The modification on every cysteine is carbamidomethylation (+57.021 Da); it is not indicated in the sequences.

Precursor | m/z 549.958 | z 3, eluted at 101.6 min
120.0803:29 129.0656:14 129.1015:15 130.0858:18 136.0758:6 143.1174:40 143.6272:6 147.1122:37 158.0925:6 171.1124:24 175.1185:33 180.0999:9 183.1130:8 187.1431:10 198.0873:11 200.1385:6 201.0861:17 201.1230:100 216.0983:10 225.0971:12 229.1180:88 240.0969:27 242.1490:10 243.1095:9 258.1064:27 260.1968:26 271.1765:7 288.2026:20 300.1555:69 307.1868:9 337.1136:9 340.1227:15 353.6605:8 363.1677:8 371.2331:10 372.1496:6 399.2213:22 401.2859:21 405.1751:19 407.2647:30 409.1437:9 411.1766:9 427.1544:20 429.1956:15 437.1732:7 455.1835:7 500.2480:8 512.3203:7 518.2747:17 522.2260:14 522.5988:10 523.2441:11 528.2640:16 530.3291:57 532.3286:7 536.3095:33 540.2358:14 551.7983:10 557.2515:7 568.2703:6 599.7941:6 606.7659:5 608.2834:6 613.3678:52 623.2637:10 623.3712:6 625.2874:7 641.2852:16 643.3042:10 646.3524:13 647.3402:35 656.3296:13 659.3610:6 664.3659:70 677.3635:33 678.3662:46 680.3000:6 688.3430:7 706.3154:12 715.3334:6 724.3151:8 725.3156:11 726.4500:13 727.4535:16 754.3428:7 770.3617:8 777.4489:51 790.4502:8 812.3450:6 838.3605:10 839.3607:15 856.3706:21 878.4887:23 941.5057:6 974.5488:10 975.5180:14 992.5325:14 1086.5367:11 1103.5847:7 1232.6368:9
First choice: VEAVEQNTLQEFLK
ID confidence: high
Other candidates: none
Bond coverage: 12 of 13 | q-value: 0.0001 | Source protein: SH3 domain-binding glutamic acid-rich-like protein 3 (SH3BGRL3, Q9H299) | Peptide ends: one end was not made by the enzyme
Ion assignments: Imm-F = 120.0803, y1-H2O = 129.1015, y1-NH3 = 130.0858, AV-CO internal = 143.1174, y1 = 147.1122, AV internal = 171.1124, NT-H2O internal = 198.0873, EA internal = 201.0861, a2 = 201.1230, NT internal = 216.0983, b2 = 229.1180, EQ-H2O internal = 240.0969, LQ internal = 242.1490, QN internal = 243.1095, EQ internal = 258.1064, y2 = 260.1968, b3 = 300.1555, EQN internal = 372.1496, b4 = 399.2213, QEF internal = 405.1751, y3 = 407.2647, EAVE internal = 429.1956, b5 = 528.2640, y4 = 536.3095, y9-H2O 2+ = 551.7983, y5-H2O = 646.3524, y5-NH3 = 647.3402, b6 = 656.3296, y5 = 664.3659, b7 = 770.3617, y6 = 777.4489, y7 = 878.4887, y8-NH3 = 975.5180, y8 = 992.5325, y9-NH3 = 1103.5847

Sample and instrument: The sample was obtained from Homo sapiens. Recorded for this sample: material: L-PRF conditioned medium; extract: conditioned medium, 3 kDa ultrafiltration. The digestion used trypsin. MS/MS on LTQ Orbitrap Elite, fragmentation by HCD.